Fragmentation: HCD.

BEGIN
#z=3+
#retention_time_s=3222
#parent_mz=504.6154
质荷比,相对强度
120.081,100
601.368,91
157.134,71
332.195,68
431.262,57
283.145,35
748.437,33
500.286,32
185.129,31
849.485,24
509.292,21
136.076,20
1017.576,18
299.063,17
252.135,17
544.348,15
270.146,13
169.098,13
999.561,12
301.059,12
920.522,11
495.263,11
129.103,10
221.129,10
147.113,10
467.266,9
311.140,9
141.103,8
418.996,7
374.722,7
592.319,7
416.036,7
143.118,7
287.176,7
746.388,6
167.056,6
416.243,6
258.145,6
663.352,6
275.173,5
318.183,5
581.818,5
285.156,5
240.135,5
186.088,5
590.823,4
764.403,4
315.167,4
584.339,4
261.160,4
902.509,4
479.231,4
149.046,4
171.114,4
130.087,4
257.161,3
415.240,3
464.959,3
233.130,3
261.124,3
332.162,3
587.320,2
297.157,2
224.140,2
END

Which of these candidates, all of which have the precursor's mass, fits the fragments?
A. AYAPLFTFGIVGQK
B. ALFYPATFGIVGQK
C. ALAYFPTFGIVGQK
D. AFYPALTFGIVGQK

Option B.

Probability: 99%
Interpreted peaks: {"147.113": "y1", "275.173": "y2", "431.262": "y4", "544.348": "y5", "601.368": "y6", "748.437": "y7", "374.722": "y7^2", "849.485": "y8", "920.522": "y9", "1017.576": "y10", "509.292": "y10^2", "590.823": "y11^2", "185.129": "b2", "332.195": "b3", "495.263": "b4", "592.319": "b5", "663.352": "b6", "764.403": "b7", "129.103": "y1-H2O", "130.087": "y1-NH3", "257.161": "y2-H2O", "258.145": "y2-NH3", "315.167": "y3-NH3", "584.339": "y6-NH3", "416.243": "y8-H2O^2", "902.509": "y9-H2O", "999.561": "y10-H2O", "500.286": "y10-H2O^2", "581.818": "y11-H2O^2", "746.388": "b7-H2O", "157.134": "a2", "467.266": "a4", "141.103": "internal PA-CO", "143.118": "internal GI-CO", "169.098": "internal PA", "171.114": "internal GI", "186.088": "internal GQ", "233.130": "internal YP-CO", "252.135": "internal PAT-H2O", "261.124": "internal YP", "261.160": "internal LF", "270.146": "internal PAT", "283.145": "internal FY-CO", "285.156": "internal VGQ", "311.140": "internal FY", "318.183": "internal FGI", "332.162": "internal YPA", "479.231": "internal FYPA", "587.320": "internal PATFGI", "120.081": "imm. F", "136.076": "imm. Y"}